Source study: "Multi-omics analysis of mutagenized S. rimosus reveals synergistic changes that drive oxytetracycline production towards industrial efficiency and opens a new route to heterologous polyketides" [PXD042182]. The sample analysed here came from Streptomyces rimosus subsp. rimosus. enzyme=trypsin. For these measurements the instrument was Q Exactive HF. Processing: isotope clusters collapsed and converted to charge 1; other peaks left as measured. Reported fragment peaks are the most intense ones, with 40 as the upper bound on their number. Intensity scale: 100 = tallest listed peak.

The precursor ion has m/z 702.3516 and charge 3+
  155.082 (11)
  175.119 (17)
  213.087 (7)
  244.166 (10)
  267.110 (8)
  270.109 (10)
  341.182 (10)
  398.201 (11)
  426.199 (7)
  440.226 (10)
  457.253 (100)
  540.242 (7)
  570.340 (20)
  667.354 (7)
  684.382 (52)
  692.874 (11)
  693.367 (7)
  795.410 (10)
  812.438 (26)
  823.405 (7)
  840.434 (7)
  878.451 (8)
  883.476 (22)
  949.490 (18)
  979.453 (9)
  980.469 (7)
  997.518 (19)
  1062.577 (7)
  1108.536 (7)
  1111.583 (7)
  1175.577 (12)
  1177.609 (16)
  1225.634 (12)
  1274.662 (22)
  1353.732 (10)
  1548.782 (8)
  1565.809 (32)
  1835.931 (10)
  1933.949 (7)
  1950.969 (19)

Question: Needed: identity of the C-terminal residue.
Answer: Arginine, symbol R.

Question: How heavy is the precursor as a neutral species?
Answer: Computed: 2104.033 Da. Method: (m/z − 1.00728) × 3.

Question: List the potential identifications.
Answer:
#1 GPN[+0.9840]GVNPDKDLNAQNLPGQR (confident)

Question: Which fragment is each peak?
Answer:
155.08 b2
175.12 y1
213.09 PN[+0.9840] internal
270.11 b3
341.18 PDK internal
398.20 a5
426.20 b5
440.23 y4-NH3
457.25 y4
540.24 b6
570.34 y5
667.35 y6-NH3
684.38 y6
795.41 y7-NH3
812.44 y7
840.43 y15++
883.48 y8
997.52 y9
1108.54 b11
1225.63 y11
1353.73 y12
1548.78 y14-NH3
1565.81 y14
1835.93 y17
1933.95 y18-NH3
1950.97 y18

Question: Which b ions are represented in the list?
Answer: b2, b3, b5, b6 and b11.

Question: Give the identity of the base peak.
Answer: You are looking at y4 at m/z 457.253, which corresponds to the last 4 residues (PGQR), charge 1+.

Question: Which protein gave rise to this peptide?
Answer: NADH-quinone oxidoreductase subunit C (nuoC1, A0ABY3Z4Q6), residues 30 to 49.

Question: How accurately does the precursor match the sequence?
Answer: theoretical_mz=702.3505; error=+1.5 ppm.